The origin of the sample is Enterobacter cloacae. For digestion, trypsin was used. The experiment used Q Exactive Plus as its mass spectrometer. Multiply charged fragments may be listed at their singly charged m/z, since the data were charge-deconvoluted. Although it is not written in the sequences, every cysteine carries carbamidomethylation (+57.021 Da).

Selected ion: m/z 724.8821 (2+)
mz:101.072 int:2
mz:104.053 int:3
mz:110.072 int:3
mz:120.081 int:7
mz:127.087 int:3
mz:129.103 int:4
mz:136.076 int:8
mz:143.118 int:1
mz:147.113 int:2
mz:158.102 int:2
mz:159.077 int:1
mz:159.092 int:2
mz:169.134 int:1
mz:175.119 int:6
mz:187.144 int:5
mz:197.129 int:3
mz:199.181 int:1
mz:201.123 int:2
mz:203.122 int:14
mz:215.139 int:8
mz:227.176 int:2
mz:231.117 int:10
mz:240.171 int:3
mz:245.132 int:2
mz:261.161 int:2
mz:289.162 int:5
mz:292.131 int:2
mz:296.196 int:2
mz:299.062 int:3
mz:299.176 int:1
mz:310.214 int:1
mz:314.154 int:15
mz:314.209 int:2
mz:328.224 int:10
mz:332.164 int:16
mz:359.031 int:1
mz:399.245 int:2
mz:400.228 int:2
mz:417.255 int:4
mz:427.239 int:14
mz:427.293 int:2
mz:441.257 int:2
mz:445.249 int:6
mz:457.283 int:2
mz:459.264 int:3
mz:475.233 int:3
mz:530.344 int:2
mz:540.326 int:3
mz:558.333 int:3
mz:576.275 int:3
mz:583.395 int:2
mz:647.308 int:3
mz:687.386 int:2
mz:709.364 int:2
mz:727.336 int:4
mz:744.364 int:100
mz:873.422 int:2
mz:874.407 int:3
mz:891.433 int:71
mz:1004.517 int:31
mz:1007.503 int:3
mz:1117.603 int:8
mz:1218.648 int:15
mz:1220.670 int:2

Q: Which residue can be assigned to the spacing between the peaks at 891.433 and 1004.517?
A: A gap of 113.084 fits leucine or isoleucine (L/I), residue mass 113.084.

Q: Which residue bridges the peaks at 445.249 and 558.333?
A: Taking the difference yields 113.084, in agreement with leucine or isoleucine (L/I), residue mass 113.084.

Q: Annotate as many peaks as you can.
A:
175.119 → y(1) +R
289.162 → y(2) +N
576.275 → y(5) +TGE
647.308 → y(6) +A
744.364 → y(7) +P
891.433 → y(8) +F
1004.517 → y(9) +L
1117.603 → y(10) +L
1218.648 → y(11) +T
231.117 → b(2) +MV
332.164 → b(3) +T
445.249 → b(4) +L
558.333 → b(5) +L
727.336 → y(7)-NH3
873.422 → y(8)-H2O
874.407 → y(8)-NH3
314.154 → b(3)-H2O
427.239 → b(4)-H2O
540.326 → b(5)-H2O
687.386 → b(6)-H2O
203.122 → a(2)
417.255 → a(4)
159.077 → TG internal
187.144 → TL-CO internal
197.129 → TL-H2O internal
199.181 → LL-CO internal
201.123 → VT internal
215.139 → TL internal
227.176 → LL internal
261.161 → LF internal
296.196 → VTL-H2O internal
310.214 → TLL-H2O internal
314.209 → VTL internal
328.224 → TLL internal
427.293 → VTLL internal
104.053 → imm M
120.081 → imm F

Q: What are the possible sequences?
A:
1) MVTLLFPATGENR: 99%

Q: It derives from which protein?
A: RNA polymerase-associated protein RapA (rapA, A0A3R8Z3N8), residues 29 to 41.

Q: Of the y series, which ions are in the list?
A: y1, y2, y5, y6, y7, y8, y9, y10 and y11.

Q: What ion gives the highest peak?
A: The annotation at m/z 744.364 is y(7), which stands for the last 7 residues (PATGENR), charge 1+.